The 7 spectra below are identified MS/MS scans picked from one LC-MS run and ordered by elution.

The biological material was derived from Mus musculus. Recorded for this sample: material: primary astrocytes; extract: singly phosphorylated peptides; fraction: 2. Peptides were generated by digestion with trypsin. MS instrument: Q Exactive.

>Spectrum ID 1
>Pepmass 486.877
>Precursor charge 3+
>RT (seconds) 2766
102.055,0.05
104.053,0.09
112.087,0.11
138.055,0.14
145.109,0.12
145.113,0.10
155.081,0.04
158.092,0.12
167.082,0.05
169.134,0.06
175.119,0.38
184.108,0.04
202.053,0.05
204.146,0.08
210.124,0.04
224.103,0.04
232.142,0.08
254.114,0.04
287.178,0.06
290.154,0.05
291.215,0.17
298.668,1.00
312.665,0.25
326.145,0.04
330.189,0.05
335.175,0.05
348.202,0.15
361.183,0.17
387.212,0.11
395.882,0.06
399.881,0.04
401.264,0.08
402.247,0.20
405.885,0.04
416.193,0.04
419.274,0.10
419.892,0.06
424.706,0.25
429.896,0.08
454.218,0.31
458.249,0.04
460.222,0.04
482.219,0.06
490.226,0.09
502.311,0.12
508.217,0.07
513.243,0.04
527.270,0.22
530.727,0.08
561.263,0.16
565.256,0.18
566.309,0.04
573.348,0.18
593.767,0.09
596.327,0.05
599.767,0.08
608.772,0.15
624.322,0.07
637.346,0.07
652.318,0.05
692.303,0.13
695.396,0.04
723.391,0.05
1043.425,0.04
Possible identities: {"[iTRAQ4plex]-SPS[Phospho]DRMAEGER": "highly likely"}
Mods: an iTRAQ 4-plex tag on the N-terminus and phosphorylation on S3; Molecular formula: C51[13C]3H92N18[15N]O24PS; Protein: PALM2-AKAP2 fusion protein (Pakap, O54931); Residues: 316-326; Observed mass: 1457.609 Da
Peaks accounted for:
175.119 → y(1)
454.218 → parent-H3PO4^3+
424.706 → y(7)^2+
565.256 → y(10)-H3PO4^2+
361.183 → y(3)
561.263 → y(5)
692.303 → y(6)
145.109 → whole tag
158.092 → y(1)-NH3
112.087 → Imm-R-NH3
593.767 → b(10)-H3PO4^2+
104.053 → Imm-M
490.226 → y(4)
232.142 → b(1)
204.146 → a(1)
482.219 → y(8)^2+
102.055 → Imm-E
335.175 → b(5)-H3PO4^2+
513.243 → b(4)-H3PO4
416.193 → y(7)-NH3^2+

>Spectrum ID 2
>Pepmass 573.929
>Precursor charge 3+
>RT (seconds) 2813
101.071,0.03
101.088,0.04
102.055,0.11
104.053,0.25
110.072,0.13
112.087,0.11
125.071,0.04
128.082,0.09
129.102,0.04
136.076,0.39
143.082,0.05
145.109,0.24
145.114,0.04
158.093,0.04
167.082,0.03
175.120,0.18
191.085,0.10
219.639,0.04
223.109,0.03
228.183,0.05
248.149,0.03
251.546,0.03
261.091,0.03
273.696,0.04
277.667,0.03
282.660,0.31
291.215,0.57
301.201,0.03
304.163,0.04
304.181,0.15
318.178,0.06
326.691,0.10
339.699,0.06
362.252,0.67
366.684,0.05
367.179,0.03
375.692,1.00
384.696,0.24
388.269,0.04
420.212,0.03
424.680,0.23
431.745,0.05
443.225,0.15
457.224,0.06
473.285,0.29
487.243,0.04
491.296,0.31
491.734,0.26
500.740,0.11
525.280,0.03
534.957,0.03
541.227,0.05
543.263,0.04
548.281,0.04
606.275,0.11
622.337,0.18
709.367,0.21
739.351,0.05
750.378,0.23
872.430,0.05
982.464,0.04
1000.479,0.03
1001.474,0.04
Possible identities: {"[iTRAQ4plex]-HRGS[Phospho]ADYSMEAK[iTRAQ4plex]": "almost certain"}
Mods: an iTRAQ 4-plex tag on the N-terminus, phosphorylation on S4 and an iTRAQ 4-plex tag on K12; Molecular formula: C63[13C]6H111N20[15N]2O25PS; Protein: Transducin-like enhancer protein 3 (Tle3, Q08122); Residues: 214-225; Observed mass: 1718.765 Da
Peaks accounted for:
375.692 → b(6)-H3PO4^2+
362.252 → y(2)
291.215 → y(1)
136.076 → Imm-Y
491.296 → y(3)
282.660 → b(4)-H3PO4^2+
473.285 → y(3)-H2O
104.053 → Imm-M
145.109 → whole tag
424.680 → b(6)^2+
750.378 → b(6)-H3PO4
709.367 → y(5)
622.337 → y(4)
110.072 → Imm-H
112.087 → Imm-R-NH3
102.055 → Imm-E
500.740 → b(8)-H3PO4^2+
318.178 → b(5)-H3PO4^2+
457.224 → b(7)-H3PO4^2+
872.430 → y(6)
1001.474 → b(8)-H3PO4 isotope
219.639 → b(2)^2+
1000.479 → b(8)-H3PO4
248.149 → b(3)^2+
261.091 → ME internal

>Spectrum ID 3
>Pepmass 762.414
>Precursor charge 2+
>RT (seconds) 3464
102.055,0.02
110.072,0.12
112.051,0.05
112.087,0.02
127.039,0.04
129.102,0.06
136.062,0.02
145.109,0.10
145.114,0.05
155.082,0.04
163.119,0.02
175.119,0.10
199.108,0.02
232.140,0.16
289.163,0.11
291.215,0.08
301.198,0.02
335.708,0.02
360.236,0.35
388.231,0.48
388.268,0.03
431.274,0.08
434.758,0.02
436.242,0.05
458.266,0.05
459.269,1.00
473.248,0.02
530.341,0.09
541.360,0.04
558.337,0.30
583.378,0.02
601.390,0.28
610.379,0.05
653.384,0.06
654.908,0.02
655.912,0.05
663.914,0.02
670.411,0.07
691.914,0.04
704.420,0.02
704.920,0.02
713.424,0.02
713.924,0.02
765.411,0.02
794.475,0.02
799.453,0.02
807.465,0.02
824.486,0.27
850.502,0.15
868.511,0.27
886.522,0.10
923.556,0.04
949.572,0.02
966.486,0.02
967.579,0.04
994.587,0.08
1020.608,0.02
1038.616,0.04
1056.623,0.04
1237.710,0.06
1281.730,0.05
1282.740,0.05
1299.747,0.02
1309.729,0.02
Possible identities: {"[iTRAQ4plex]-SGVAVPTS[Phospho]PK[iTRAQ4plex]GR": "almost certain"}
Mods: an iTRAQ 4-plex tag on the N-terminus, phosphorylation on S8 and an iTRAQ 4-plex tag on K10; Molecular formula: C57[13C]6H111N18[15N]2O21P; Protein: Programmed cell death protein 4 (Pdcd4, Q61823); Residues: 87-98; Observed mass: 1522.813 Da
Peaks accounted for:
459.269 → b(4)
388.231 → b(3)
360.236 → a(3)
558.337 → b(5)
601.390 → y(4)
868.511 → y(7)-H3PO4
232.140 → b(1)
289.163 → b(2)
145.109 → whole tag
175.119 → y(1)
530.341 → a(5)
431.274 → a(4)
670.411 → y(5)-H3PO4
1038.616 → y(9)-H3PO4
967.579 → y(8)-H3PO4
713.924 → parent-H3PO4^2+ isotope
966.486 → y(7)
713.424 → parent-H3PO4^2+
583.378 → y(4)-H2O
112.087 → Imm-R-NH3
434.758 → y(7)-H3PO4^2+
199.108 → PT internal

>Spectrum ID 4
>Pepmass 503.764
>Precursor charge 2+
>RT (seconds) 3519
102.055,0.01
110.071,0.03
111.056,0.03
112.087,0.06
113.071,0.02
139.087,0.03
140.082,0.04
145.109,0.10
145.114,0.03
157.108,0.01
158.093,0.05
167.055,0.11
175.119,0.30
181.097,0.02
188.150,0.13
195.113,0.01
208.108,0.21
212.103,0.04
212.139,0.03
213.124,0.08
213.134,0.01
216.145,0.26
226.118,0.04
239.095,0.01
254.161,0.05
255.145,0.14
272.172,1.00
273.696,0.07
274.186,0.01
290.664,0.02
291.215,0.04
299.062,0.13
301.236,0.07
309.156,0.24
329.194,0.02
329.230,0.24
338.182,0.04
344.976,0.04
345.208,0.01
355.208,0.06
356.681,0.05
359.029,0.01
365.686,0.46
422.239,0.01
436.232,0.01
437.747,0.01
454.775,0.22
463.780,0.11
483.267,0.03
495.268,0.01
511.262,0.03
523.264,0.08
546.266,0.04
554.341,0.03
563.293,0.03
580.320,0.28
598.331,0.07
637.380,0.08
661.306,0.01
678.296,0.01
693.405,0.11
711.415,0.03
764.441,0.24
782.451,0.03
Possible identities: {"[iTRAQ4plex]-ALPQT[Phospho]PR": "almost certain"}
Mods: an iTRAQ 4-plex tag on the N-terminus and phosphorylation on T5; Molecular formula: C38[13C]3H72N12[15N]O14P; Protein: Serine/arginine repetitive matrix protein 2 (Srrm2, Q8BTI8); Residues: 1444-1450; Observed mass: 1005.513 Da
Peaks accounted for:
272.172 → y(2)
175.119 → y(1)
580.320 → y(5)-H3PO4
216.145 → b(1)
329.230 → b(2)
454.775 → parent-H3PO4^2+
255.145 → y(2)-NH3
188.150 → a(1)
693.405 → y(6)-H3PO4
145.109 → whole tag
637.380 → b(5)-H3PO4
301.236 → a(2)
112.087 → Imm-R-NH3
355.208 → y(3)-H3PO4
254.161 → y(2)-H2O
158.093 → y(1)-NH3
226.118 → PQ internal
554.341 → b(4)
483.267 → y(4)-H3PO4
290.664 → y(5)-H3PO4^2+
157.108 → y(1)-H2O
678.296 → y(5)

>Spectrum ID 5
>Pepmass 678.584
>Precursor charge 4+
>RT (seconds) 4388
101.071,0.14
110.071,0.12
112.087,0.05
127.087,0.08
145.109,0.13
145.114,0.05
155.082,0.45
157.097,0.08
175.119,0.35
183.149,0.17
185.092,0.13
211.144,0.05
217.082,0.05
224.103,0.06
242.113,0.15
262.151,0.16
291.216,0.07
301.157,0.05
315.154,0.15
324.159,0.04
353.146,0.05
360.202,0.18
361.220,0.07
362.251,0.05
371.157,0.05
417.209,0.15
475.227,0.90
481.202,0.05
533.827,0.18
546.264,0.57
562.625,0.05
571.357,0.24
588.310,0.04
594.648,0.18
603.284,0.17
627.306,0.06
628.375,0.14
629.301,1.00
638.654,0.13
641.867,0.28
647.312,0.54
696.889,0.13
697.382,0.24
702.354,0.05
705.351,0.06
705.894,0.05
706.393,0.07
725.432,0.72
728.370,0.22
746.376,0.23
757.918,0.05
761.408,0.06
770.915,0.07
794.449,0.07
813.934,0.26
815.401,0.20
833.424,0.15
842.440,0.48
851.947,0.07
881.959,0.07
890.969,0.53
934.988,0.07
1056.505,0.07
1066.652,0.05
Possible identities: {"[iTRAQ4plex]-SQDATVSPGSEQSEK[iTRAQ4plex]S[Phospho]PGPIVSR": "almost certain"}
Mods: an iTRAQ 4-plex tag on the N-terminus, an iTRAQ 4-plex tag on K15 and phosphorylation on S16; Molecular formula: C104[13C]6H184N31[15N]2O44P; Protein: Zinc finger C3HC-type protein 1 (Zc3hc1, Q80YV2); Residues: 328-350; Observed mass: 2710.307 Da
Peaks accounted for:
629.301 → b(5)-H2O
475.227 → b(3)
725.432 → y(7)
546.264 → b(4)
647.312 → b(5)
890.969 → y(16)-H3PO4^2+
842.440 → y(15)-H3PO4^2+
155.082 → PG internal
175.119 → y(1)
641.867 → y(11)-H3PO4^2+
813.934 → y(14)-H3PO4^2+
571.357 → y(5)
746.376 → b(6)
728.370 → b(6)-H2O
815.401 → b(7)-H2O
533.827 → y(9)-H3PO4^2+
360.202 → b(2)
183.149 → PI-CO internal
262.151 → y(2)
242.113 → SPG internal
628.375 → y(6)
101.071 → Imm-Q
145.109 → whole tag
185.092 → SP internal
157.097 → SP-CO internal
127.087 → PG-CO internal
706.393 → y(12)-H3PO4^2+ isotope
361.220 → y(3)
1056.505 → b(10)-H2O
794.449 → y(8)-H3PO4
224.103 → SPG-H2O internal
211.144 → PI internal
705.894 → y(12)-H3PO4^2+
1066.652 → y(9)-H3PO4
112.087 → Imm-R-NH3
371.157 → PGSE internal
217.082 → SE internal

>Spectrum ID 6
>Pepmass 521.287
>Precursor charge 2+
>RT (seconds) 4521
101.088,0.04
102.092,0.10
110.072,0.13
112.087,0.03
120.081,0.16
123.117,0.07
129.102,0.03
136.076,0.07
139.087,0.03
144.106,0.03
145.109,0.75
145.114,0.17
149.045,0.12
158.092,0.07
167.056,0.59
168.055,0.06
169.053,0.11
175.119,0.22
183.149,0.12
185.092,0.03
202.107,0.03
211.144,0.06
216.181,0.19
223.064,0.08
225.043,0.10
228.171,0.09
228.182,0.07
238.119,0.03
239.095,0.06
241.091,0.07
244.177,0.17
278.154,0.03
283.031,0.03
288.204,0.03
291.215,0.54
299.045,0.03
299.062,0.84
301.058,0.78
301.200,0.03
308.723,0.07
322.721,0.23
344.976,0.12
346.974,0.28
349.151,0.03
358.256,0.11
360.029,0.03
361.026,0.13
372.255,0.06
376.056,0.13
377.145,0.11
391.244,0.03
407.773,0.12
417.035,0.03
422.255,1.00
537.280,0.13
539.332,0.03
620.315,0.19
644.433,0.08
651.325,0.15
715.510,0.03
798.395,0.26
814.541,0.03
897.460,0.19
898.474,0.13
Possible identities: {"[iTRAQ4plex]-VFS[Phospho]PVIR": "highly likely", "[iTRAQ4plex]-VY[Phospho]PLGLR": "less likely"}
Mods: an iTRAQ 4-plex tag on the N-terminus and phosphorylation on S3; Molecular formula: C43[13C]3H77N11[15N]O13P; Protein: Protein capicua homolog (Cic, Q924A2); Residues: 1401-1407; Observed mass: 1040.559 Da
Peaks accounted for, taking the likeliest candidate:
145.109 → whole tag
798.395 → y(6)
175.119 → y(1)
216.181 → a(1)
244.177 → b(1)
120.081 → Imm-F
651.325 → y(5)
158.092 → y(1)-NH3
112.087 → Imm-R-NH3
391.244 → b(2)
288.204 → y(2)

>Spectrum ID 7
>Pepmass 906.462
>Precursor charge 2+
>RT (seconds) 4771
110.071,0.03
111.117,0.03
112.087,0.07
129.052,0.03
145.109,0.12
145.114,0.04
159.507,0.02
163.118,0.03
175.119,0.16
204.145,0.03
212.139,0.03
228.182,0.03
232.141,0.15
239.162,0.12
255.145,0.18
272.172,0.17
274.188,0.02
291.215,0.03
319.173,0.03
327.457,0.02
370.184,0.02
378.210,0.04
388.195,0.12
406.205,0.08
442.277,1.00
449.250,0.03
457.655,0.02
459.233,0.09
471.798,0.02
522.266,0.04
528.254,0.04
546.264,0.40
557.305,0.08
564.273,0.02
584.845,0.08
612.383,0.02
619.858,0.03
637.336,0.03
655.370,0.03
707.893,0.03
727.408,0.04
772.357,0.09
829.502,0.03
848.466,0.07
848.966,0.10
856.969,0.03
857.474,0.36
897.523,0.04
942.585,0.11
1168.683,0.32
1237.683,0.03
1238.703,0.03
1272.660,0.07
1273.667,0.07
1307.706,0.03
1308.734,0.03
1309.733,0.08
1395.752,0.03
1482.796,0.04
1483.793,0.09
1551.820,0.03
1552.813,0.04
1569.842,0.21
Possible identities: {"[iTRAQ4plex]-SSSAS[Phospho]PELK[iTRAQ4plex]DGLPR": "almost certain"}
Mods: an iTRAQ 4-plex tag on the N-terminus, phosphorylation on S5 and an iTRAQ 4-plex tag on K9; Molecular formula: C68[13C]6H127N20[15N]2O28P; Protein: Serine/arginine repetitive matrix protein 2 (Srrm2, Q8BTI8); Residues: 1376-1389; Observed mass: 1810.909 Da
Peaks accounted for:
442.277 → y(4)
546.264 → b(5)-H3PO4
857.474 → parent-H3PO4^2+
1168.683 → y(9)
255.145 → y(2)-NH3
272.172 → y(2)
175.119 → y(1)
232.141 → b(1)
388.195 → b(3)-H2O
145.109 → whole tag
942.585 → y(7)
772.357 → b(7)-H3PO4
459.233 → b(4)-H2O
584.845 → y(9)^2+
406.205 → b(3)
557.305 → y(5)
112.087 → Imm-R-NH3
1273.667 → b(10)-H3PO4 isotope
1272.660 → b(10)-H3PO4
727.408 → PELK[iTRAQ4plex]D internal
378.210 → a(3)
1482.796 → y(13)-H3PO4
204.145 → a(1)
829.502 → y(6)
1308.734 → y(11)-H3PO4
319.173 → b(2)
612.383 → PELK[iTRAQ4plex] internal
471.798 → y(7)^2+